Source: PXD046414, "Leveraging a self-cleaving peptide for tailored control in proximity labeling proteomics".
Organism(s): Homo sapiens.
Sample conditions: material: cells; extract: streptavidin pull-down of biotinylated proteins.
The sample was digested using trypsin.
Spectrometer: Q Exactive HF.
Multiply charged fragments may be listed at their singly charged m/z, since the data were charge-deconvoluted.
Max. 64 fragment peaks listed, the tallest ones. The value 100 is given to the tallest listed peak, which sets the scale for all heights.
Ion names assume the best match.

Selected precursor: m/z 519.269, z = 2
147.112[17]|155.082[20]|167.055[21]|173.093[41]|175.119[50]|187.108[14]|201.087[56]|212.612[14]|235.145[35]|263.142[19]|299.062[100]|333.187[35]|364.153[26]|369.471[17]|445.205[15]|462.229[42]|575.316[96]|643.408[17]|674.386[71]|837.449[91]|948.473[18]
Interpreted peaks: 173.09 -> a2, 175.12 -> y1, 201.09 -> b2, 235.15 -> internal YV-CO, 263.14 -> internal YV, 333.19 -> y3, 364.15 -> b3, 445.21 -> b4-H2O, 462.23 -> y4, 575.32 -> y5, 674.39 -> y6, 837.45 -> y7, 948.47 -> y8-H2O
Call: AEYVIESAR (99%)
Chemical formula: C45H72N12O16
Bond coverage: 6 of 8
Species: Homo sapiens
Stretches of unproven order: A1-E2, S7-A8